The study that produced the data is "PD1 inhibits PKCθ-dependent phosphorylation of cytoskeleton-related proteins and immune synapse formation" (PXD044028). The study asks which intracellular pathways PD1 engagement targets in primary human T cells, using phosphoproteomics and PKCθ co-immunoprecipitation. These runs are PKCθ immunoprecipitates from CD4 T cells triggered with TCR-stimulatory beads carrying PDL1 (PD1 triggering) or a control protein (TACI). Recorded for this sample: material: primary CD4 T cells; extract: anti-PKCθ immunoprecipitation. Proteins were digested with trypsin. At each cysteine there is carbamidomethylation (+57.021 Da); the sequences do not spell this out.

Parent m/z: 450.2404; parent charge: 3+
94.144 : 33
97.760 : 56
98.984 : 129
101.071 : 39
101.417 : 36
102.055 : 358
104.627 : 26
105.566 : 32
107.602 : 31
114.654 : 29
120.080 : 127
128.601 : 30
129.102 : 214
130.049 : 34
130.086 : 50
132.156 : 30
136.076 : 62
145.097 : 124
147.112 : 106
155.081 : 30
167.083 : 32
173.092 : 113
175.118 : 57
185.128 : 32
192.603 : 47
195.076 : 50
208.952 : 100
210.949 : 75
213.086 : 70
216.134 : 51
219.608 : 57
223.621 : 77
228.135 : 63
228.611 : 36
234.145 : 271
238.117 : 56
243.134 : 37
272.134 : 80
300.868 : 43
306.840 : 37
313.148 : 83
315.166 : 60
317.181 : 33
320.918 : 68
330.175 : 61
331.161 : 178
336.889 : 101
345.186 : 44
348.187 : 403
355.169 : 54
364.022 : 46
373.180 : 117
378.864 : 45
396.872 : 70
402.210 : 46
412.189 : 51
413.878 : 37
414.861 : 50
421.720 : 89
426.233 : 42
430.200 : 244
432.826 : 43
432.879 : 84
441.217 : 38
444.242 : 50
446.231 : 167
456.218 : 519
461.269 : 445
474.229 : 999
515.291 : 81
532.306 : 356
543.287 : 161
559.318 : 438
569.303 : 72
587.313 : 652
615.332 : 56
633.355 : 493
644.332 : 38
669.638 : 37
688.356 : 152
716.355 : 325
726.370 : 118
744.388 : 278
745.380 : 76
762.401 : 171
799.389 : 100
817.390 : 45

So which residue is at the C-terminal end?
K, lysine.

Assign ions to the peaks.
| m/z | ion |
|---|---|
| 147.112 | y(1) |
| 234.145 | y(2) |
| 348.187 | y(3) |
| 461.269 | y(4) |
| 532.306 | y(5) |
| 633.355 | y(6) |
| 317.181 | y(6)²⁺ |
| 762.401 | y(7) |
| 272.134 | b(2) |
| 373.180 | b(3) |
| 474.229 | b(4) |
| 587.313 | b(5) |
| 716.355 | b(6) |
| 129.102 | y(1)-H2O |
| 130.086 | y(1)-NH3 |
| 216.134 | y(2)-H2O |
| 330.175 | y(3)-H2O |
| 331.161 | y(3)-NH3 |
| 744.388 | y(7)-H2O |
| 355.169 | b(3)-H2O |
| 456.218 | b(4)-H2O |
| 228.611 | b(4)-H2O²⁺ |
| 569.303 | b(5)-H2O |
| 799.389 | b(7)-H2O |
| 345.186 | a(3) |
| 446.231 | a(4) |
| 559.318 | a(5) |
| 688.356 | a(6) |
| 145.097 | internal TA-CO |
| 155.081 | internal TA-H2O |
| 173.092 | internal TA |
| 185.128 | internal AL |
| 228.135 | internal LN |
| 243.134 | internal LE |
| 315.166 | internal LNS |
| 102.055 | immonium E |

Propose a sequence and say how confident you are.
RDTTLETALNSK
Match probability: 99%

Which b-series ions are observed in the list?
b2, b3, b4, b5 and b6.

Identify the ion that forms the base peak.
The signal at m/z 474.229 is annotated b(4): the first 4 residues (RDTT), charge 1+.

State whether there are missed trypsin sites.
Total missed: 1 (after R1).